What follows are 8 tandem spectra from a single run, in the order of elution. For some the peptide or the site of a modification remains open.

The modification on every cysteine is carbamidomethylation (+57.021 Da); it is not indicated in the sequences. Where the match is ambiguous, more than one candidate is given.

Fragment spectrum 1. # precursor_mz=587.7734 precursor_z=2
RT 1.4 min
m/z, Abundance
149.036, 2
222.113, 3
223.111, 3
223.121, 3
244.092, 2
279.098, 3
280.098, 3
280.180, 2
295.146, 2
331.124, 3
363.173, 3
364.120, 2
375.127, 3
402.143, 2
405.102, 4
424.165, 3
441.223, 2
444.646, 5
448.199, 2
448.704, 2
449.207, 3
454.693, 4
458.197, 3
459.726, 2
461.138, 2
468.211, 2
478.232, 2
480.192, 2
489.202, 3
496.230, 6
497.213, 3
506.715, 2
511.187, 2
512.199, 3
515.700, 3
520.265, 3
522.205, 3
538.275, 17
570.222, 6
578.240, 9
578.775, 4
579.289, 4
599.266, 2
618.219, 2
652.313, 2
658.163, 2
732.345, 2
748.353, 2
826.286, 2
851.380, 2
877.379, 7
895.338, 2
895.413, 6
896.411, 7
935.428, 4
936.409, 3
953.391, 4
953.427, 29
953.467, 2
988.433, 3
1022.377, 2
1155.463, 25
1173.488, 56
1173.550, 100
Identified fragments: no ion series assigned
Top hit: unidentified

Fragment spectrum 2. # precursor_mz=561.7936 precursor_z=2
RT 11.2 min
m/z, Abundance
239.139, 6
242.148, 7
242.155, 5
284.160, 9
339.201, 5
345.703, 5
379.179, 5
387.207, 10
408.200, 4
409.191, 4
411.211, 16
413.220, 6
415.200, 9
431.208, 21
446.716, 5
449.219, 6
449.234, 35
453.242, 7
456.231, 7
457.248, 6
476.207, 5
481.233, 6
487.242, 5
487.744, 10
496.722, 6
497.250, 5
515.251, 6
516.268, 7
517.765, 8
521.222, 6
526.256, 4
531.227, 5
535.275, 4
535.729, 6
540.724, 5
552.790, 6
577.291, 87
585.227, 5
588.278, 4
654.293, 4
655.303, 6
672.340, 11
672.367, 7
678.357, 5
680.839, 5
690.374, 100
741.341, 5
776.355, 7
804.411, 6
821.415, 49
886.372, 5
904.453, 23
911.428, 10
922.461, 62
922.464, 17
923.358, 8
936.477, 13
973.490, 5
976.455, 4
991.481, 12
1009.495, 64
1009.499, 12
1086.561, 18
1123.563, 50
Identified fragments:
ion	m/z
y(4)+	449.234
y(5)+	577.291
y(6)+	690.374
y(7)+	821.415
y(7)++	411.211
y(8)+	922.464
y(9)+	1009.499
y(6)-H2O+	672.367
y(8)-H2O+	904.453
y(9)-H2O+	991.481
b(3)-H2O+	284.160
b(4)-H2O+	415.200
prec-H2O++	552.790
int LQ	242.148
Top hit: LSTMLQNTSK (firm)
From protein: Suppressor of mar1-1 protein (SUM1, P46676); Residues: 170-179

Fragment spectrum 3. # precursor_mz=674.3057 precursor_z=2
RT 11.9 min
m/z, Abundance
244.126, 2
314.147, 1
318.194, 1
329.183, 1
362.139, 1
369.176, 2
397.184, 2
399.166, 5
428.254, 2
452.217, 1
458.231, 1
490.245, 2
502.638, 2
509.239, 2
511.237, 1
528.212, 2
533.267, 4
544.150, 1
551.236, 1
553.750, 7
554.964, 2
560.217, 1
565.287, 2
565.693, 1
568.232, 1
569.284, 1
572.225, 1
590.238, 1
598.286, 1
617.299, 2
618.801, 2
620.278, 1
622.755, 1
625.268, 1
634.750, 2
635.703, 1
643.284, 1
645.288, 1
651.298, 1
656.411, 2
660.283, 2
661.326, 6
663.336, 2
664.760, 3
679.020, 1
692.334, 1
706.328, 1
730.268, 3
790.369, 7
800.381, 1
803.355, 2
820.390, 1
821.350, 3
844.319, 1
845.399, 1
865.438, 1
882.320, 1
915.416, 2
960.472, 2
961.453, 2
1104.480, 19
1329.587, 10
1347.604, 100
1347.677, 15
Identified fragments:
ion	m/z
y(4)+	490.245
y(6)+	706.328
y(7)+	821.350
y(9)+	1104.480
b(2)+	244.126
y(7)-H2O+	803.355
b(4)-H2O+	509.239
b(5)-NH3+	625.268
prec+	1347.604
Top hit: DKPWDTDDIDK (good)
From protein: KRR1 small subunit processome component (KRR1, P25586); Residues: 8-18

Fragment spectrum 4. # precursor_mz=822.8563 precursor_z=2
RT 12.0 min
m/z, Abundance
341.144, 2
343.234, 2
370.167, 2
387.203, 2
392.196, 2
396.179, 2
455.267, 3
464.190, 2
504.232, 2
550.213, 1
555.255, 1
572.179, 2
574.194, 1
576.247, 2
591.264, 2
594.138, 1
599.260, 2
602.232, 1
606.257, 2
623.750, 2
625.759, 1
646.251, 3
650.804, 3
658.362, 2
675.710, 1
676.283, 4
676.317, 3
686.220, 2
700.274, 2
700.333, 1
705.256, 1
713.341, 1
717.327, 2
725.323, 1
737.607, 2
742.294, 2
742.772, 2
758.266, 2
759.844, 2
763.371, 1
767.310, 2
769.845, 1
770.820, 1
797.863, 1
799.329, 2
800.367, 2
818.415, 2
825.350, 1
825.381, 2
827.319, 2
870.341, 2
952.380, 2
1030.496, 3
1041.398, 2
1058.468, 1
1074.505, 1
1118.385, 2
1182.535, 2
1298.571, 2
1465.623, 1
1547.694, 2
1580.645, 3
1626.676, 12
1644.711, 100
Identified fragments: no ion series assigned
Top hit: no peptide assigned

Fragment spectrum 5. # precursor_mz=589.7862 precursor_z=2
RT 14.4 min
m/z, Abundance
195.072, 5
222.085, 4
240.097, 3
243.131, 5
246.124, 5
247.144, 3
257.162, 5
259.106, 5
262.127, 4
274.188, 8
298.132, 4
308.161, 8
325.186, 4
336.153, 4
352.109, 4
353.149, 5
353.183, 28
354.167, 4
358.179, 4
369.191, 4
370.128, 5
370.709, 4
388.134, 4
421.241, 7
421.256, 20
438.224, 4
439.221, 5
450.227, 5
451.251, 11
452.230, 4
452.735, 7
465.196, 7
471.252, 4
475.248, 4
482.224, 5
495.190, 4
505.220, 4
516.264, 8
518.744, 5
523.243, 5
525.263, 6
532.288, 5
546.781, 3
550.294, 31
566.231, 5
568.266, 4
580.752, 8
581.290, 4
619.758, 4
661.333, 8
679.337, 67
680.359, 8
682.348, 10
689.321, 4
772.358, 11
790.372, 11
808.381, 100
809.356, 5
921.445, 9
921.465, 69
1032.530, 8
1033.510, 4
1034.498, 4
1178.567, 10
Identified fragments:
ion	m/z
y(2)+	274.188
y(3)+	421.256
y(4)+	550.294
y(5)+	679.337
y(6)+	808.381
y(7)+	921.465
y(8)++	525.263
y(2)-NH3+	257.162
y(4)-H2O+	532.288
y(5)-H2O+	661.333
y(6)-H2O+	790.372
y(7)-H2O++	452.230
y(7)-NH3++	452.735
y(8)-H2O++	516.264
b(2)-H2O+	240.097
b(3)-H2O+	353.183
b(3)-NH3+	354.167
b(4)-H2O+	482.224
prec+	1178.567
int LE	243.131
int FV	247.144
int EEE-H2O	370.128
int EEE	388.134
int EEFV	505.220
Top hit: EQLEEEFVR (firm)
From protein: Outer spore wall protein 7 (OSW7, P43611); Residues: 499-507

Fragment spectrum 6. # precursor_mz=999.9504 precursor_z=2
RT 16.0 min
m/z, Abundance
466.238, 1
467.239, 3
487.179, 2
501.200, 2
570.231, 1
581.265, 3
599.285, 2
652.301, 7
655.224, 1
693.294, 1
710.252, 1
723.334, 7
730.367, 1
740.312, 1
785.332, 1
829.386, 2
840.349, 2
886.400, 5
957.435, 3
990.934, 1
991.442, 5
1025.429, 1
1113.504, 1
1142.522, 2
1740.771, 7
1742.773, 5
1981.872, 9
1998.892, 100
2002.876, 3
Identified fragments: no ion series assigned
Top hit: none found

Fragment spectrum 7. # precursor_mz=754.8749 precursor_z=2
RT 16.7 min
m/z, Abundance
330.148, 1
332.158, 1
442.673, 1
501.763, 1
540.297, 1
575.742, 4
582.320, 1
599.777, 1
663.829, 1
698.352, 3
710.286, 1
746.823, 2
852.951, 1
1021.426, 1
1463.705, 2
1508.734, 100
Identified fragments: no ion series assigned
Top hit: no reliable match

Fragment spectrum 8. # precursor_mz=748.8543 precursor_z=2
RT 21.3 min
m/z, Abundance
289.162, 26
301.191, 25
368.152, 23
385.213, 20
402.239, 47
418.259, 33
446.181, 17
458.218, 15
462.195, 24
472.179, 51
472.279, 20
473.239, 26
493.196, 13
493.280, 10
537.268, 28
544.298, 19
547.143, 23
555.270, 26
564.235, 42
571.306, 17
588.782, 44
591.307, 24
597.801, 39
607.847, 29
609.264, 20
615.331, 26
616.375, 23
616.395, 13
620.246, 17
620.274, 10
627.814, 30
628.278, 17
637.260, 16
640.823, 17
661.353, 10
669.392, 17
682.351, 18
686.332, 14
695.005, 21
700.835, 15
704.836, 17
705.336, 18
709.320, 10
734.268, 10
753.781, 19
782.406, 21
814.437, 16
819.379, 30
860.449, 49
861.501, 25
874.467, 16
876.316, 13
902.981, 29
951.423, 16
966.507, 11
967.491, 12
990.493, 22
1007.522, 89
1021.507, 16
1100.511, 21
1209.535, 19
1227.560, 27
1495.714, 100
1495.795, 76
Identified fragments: no ion series assigned
Top hit: not identified

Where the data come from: The sample under study is from Saccharomyces cerevisiae. Vacuoles isolated from stationary-phase yeast cells; label-free LC-MS/MS acquired on Orbitrap Eclipse and timsTOF Pro for cross-validation. The sample: strain: BY4741; material: isolated vacuoles; genotype: vps35 deletion; time: stationary phase. The digesting enzyme was trypsin.